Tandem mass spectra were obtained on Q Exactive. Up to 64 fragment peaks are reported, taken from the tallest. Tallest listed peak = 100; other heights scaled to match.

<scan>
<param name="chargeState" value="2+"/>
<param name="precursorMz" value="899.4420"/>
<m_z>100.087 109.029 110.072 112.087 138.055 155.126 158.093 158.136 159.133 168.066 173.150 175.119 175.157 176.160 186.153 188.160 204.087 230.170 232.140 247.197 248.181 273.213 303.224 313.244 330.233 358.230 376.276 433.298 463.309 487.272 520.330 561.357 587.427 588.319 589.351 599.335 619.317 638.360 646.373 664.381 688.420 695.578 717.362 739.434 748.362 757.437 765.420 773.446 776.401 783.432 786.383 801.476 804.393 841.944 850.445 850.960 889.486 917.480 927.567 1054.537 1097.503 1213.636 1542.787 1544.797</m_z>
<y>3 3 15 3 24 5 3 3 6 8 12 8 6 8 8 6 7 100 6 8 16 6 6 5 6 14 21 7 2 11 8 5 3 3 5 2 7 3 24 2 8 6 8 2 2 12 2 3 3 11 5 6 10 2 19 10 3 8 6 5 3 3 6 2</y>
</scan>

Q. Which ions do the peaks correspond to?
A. 376.276: y1; 433.298: y2; 520.330: y3; 358.230: b1; 487.272: b2; 588.319: b3; 717.362: b4; 804.393: b5; 917.480: b6; 1054.537: b7; 589.351: y4-H3PO4; 646.373: y5-H3PO4; 783.432: y6-H3PO4; 1213.636: y10-H3PO4; 786.383: b5-H2O; 330.233: a1; 776.401: a5; 889.486: a6; 110.072: imm H; 230.170: whole tag

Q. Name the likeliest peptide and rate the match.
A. [TMT6plex]-QETESLHGS[Phospho]SGK[TMT6plex] - 0.95

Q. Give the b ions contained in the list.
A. b1, b2, b3, b4, b5, b6 and b7.

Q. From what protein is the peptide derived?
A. Exocyst complex component 1 (EXOC1, Q9NV70), residues 455 to 466.

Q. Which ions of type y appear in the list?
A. y1, y2 and y3.

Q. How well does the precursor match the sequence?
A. Theory gives m/z 899.4429; the error is then -0.9 ppm.